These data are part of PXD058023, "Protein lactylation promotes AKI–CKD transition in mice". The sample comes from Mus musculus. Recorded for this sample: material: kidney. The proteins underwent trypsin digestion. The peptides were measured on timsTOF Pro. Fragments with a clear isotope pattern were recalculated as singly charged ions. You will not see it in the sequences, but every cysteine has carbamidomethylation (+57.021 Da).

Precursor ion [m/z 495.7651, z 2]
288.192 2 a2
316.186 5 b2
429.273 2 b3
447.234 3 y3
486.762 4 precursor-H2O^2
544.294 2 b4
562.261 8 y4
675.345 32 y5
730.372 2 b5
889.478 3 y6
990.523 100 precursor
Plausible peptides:
  TK[hydroxyisobutyryl]IDWNK: 90%
Theoretical neutral mass: 989.5182 Da
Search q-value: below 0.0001
Measured neutral mass: 989.516 Da